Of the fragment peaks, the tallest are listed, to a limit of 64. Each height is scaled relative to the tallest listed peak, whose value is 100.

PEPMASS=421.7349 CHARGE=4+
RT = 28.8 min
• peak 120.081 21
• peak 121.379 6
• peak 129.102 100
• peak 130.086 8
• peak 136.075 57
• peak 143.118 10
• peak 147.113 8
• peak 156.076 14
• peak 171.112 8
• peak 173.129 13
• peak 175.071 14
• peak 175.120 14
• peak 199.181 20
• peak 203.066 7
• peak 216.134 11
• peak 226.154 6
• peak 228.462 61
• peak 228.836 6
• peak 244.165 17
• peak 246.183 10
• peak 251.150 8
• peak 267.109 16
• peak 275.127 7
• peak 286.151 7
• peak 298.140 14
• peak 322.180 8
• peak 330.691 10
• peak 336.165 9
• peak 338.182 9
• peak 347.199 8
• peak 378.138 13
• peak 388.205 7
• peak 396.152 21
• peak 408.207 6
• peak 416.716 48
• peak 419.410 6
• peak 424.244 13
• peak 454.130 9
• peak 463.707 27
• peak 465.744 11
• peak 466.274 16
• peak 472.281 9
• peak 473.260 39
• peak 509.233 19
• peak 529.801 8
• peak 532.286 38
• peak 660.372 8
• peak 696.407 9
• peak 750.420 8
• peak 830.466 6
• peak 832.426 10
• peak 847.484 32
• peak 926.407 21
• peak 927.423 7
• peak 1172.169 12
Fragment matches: y1+ at 147.113 | y3+ at 466.274 | y6+ at 750.420 | y7+ at 847.484 | y7++ at 424.244 | b2+ at 267.109 | b3+ at 396.152 | b4+ at 509.233 | y1-H2O+ at 129.102 | y1-NH3+ at 130.086 | y7-NH3+ at 830.466 | b3-H2O+ at 378.138 | immonium Y at 136.075
Plausible peptides:
#1 HEELLSKPNGIYRK (prob. 0.99)
PTMs: none
Formula: C75H122N22O22
Calculated monoisotopic mass: 1682.9104 Da
Bonds covered: 7 of 13
Protein: ATP-binding cassette sub-family B member 10, mitochondrial (ABCB10, Q9NRK6)
Location: 715-728
Protein's organism: Homo sapiens
Precursor neutral mass: 1682.910 Da

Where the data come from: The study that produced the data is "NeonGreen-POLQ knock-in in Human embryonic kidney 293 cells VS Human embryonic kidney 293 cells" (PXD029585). The sample is from Homo sapiens. Sample conditions: strain: HEK-293T; material: nuclear extract; extract: mNeonGreen-Trap immunoprecipitation. Digestion was done with trypsin. Instrument used: Orbitrap Exploris 480. Fragmentation used: HCD.